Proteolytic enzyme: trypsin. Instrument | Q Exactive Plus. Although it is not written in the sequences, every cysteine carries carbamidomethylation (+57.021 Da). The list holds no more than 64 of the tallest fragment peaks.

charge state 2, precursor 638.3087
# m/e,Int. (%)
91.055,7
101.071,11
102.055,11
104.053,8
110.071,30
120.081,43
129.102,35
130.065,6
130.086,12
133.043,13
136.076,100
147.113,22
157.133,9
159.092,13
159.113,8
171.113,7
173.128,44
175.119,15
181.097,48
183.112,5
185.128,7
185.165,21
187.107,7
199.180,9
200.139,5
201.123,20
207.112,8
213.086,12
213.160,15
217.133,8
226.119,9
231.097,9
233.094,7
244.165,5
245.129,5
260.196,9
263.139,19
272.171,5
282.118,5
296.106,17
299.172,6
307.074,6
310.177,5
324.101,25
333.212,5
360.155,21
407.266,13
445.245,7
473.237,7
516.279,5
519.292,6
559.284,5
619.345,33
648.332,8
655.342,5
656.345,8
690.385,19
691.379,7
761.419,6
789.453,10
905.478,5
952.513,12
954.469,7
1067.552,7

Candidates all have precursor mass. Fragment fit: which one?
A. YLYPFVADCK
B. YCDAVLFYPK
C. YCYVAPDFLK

C
Tally of matched b and y ions: 1 for A, 4 for B and 9 for C.

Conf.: 0.99
Marked peaks: 147.113 is y1+ +K, 260.196 is y2+ +L, 407.266 is y3+ +F, 619.345 is y5+ +PD, 310.177 is y5++, 690.385 is y6+ +A, 789.453 is y7+ +V, 952.513 is y8+ +Y, 324.101 is b2+ +YC, 129.102 is y1-H2O+, 130.086 is y1-NH3+, 296.106 is a2+, 360.155 is internal PDF, 473.237 is internal PDFL, 120.081 is immonium F, 133.043 is immonium C(cam), 136.076 is immonium Y